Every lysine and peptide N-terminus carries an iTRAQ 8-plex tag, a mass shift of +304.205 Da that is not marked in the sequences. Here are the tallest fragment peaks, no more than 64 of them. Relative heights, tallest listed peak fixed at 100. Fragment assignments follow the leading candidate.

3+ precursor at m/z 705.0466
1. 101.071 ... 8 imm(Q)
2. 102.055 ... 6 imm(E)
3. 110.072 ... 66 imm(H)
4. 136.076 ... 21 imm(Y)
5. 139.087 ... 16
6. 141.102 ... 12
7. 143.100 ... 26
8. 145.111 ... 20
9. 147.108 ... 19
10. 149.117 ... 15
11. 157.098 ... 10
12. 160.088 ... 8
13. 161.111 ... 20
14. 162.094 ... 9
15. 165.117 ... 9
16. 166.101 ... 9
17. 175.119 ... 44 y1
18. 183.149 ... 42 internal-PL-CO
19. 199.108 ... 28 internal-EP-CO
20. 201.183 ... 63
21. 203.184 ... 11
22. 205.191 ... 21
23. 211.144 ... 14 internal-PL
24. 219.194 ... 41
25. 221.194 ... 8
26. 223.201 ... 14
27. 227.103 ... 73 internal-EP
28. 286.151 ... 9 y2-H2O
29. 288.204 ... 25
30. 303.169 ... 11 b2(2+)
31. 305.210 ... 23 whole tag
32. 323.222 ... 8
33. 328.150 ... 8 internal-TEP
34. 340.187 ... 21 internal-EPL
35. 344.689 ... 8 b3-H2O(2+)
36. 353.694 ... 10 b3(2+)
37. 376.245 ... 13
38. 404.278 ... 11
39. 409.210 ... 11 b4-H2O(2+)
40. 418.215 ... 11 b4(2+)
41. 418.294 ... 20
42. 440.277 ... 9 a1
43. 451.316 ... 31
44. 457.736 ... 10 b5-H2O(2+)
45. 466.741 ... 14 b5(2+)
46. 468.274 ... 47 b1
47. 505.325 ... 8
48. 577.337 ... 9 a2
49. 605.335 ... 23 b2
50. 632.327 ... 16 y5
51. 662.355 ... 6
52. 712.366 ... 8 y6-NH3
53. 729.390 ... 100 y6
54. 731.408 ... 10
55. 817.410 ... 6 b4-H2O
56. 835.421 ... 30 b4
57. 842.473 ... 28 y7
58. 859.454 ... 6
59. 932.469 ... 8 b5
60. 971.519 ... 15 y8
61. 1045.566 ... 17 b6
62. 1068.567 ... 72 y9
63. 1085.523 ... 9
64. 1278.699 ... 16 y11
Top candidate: YHTEPLPELPSLQER (confident)
PTMs: only the fixed ones | Chemical formula: C88[13C]7H149N24[15N]O29 | Mass error: +1.0 ppm | Matched intensity: 64% | Backbone bonds with an ion: 11 of 14 | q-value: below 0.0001 | Order not shown by the fragments: S11-E14

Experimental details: Sample source (organism): Acanthochromis polyacanthus. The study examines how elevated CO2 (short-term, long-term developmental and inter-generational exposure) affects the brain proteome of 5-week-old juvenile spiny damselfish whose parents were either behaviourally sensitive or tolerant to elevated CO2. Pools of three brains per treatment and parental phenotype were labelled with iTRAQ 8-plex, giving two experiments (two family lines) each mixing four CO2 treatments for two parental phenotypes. Whole brain proteins from AllPrep flow-through, acetone precipitated, urea lysis, trypsin digestion, Sep-Pak desalting, iTRAQ 8-plex labelling of pooled samples, SCX fractionation into 15 fractions, nanoLC-MS/MS on Q Exactive HF, positive mode, top-10 HCD, three technical replicates. Sample details: material: whole brain; time: juvenile, 5 weeks old; extract: protein, tryptic peptides, SCX fractionated; mixed channels: control and elevated CO2 (short-term, long-term, inter-generational) for sensitive and tolerant parental phenotypes. Digested with trypsin. Instrument: Q Exactive HF.